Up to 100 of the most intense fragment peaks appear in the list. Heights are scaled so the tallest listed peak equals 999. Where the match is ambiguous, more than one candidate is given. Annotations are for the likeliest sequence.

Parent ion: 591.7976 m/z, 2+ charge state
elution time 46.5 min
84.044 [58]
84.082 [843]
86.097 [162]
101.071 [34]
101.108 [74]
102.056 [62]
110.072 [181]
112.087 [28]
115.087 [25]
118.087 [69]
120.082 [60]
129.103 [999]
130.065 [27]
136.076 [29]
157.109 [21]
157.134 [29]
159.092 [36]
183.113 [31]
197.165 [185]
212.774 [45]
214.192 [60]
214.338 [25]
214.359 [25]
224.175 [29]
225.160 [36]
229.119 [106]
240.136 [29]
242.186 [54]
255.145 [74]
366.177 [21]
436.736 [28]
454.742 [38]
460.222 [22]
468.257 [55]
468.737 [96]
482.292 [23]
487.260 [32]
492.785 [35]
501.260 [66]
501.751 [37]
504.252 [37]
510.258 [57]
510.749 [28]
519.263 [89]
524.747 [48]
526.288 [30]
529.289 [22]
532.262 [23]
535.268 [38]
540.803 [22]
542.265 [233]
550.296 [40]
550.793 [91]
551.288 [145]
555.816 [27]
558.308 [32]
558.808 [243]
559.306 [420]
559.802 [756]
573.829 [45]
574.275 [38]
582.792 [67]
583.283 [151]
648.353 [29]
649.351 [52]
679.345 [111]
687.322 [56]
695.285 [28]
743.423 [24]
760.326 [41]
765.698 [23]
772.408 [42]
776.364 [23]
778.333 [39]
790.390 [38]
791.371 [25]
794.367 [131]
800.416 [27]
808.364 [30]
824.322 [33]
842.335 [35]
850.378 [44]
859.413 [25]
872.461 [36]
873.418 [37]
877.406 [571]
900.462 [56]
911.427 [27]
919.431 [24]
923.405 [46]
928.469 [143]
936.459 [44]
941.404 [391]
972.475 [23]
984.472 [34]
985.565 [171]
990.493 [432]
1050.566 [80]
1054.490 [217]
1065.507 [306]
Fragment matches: {"y1": 118.087, "y5": 679.345, "y6": 794.367, "y7": 941.404, "y8": 1054.490, "b2": 242.186, "b4": 504.252, "b7": 936.459, "b7²⁺": 468.737, "b8": 1065.507, "y2-H2O": 229.119, "y6-H2O": 776.364, "y7-CH4SO": 877.406, "y7-H2O": 923.405, "y8-CH4SO": 990.493, "b2-H2O": 224.175, "b2-NH3": 225.160, "b6-CH4SO": 743.423, "b6-NH3": 790.390, "b7-CH4SO": 872.461, "b7-NH3": 919.431, "b7-NH3²⁺": 460.222, "b8-NH3²⁺": 524.747, "a1": 101.108, "a2": 214.192, "parent-H2O²⁺": 582.792, "parent-NH3²⁺": 583.283, "Imm-E-H2O": 84.044, "Imm-K-NH3": 84.082, "Imm-L/I": 86.097, "Imm-E": 102.056, "Imm-R-NH3": 112.087, "Imm-F": 120.082}
Possible sequences:
- KIM[+15.9949]DRFEEV 0.99
Chemical formula: C51H83N13O17S; Theoretical neutral mass: 1181.5751 Da; Precursor mass error: +4.7 ppm; From protein: Transforming acidic coiled-coil-containing protein 3 (TACC3, Q9Y6A5); Protein positions: 674-682; Measured neutral mass: 1181.581 Da

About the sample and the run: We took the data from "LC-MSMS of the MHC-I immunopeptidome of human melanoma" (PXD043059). The sample analysed here came from Homo sapiens. Tissue or cell lysis in CHAPS buffer, MHC I immunoprecipitation with W6/32 antibody beads, acid elution, C18 stage-tip peptide isolation; nanoLC-MS/MS on Orbitrap (Q Exactive HF / HF-X), positive mode, data-dependent acquisition. Sample details: extract: MHC class I immunoprecipitated peptides. No enzymatic digestion preceded the measurement of these peptides.